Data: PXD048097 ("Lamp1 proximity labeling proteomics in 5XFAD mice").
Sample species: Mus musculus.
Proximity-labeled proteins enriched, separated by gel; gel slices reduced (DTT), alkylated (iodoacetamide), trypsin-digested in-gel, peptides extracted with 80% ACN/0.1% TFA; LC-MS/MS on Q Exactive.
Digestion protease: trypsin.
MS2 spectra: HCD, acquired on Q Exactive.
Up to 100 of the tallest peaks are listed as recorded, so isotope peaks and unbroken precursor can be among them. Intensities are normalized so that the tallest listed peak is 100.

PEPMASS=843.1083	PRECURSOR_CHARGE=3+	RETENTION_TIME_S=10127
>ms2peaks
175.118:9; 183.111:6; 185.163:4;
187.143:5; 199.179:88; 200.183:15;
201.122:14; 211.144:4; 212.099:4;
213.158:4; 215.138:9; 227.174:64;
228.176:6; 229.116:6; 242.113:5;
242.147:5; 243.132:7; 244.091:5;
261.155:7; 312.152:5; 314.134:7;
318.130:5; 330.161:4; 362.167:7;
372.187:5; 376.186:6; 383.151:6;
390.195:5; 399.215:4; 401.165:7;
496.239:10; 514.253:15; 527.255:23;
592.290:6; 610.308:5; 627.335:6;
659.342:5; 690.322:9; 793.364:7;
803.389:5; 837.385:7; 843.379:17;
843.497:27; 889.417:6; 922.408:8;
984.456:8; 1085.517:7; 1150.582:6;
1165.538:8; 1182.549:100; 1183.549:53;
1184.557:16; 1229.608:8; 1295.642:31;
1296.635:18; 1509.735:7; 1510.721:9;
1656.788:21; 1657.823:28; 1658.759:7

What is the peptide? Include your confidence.
LILSETTIFDVLPTFFYHENK - 99%

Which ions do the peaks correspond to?
mz,ion
183.11,int LS-H2O
185.16,int VL-CO
187.14,int TI-CO
199.18,a2
200.18,a2 M+1
201.12,int LS
211.14,int LP
213.16,int VL
215.14,int TI
227.17,b2
228.18,b2 M+1
244.09,int EN
261.16,y2
318.13,int SET
362.17,int FDV
372.19,y3-H2O
376.19,int IFD
390.20,y3
527.26,y4
690.32,y5
793.36,int PTFFYH
837.39,y6
984.46,y7
1085.52,y8
1165.54,y9-NH3
1182.55,y9
1183.55,y9 M+1
1184.56,y9 M+2
1295.64,y10
1296.64,y10 M+1
1509.74,y12
1656.79,y13

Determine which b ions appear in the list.
b2.

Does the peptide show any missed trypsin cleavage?
Count: 0.